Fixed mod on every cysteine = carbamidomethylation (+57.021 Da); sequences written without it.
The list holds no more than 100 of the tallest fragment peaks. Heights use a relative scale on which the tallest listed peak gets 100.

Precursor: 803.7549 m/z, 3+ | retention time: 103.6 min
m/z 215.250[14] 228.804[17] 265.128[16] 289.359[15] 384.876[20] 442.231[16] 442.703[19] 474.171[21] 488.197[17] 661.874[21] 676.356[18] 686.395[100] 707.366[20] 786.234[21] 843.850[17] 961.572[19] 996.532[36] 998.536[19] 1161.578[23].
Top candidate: AKPSSTDPVIPPITM[+15.9949]GDPPIGFR (prob. 0.60) or something else (prob. 0.40)
Annotated peaks: 442.231 b9 2+, 488.197 internal-PSSTD, 686.395 y6, 707.366 y13 2+, 996.532 b10

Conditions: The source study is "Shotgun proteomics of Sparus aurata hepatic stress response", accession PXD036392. Sample source (organism): Sparus aurata. Label-free shotgun proteomics of gilthead seabream liver to characterise the hepatic stress response. Three separate trials (overcrowding, repeated net handling with air exposure, and hypoxia) each compared a control group with a challenged group in triplicate tanks, with two fish sampled per tank. Cleaved with trypsin. The instrument used was Q Exactive.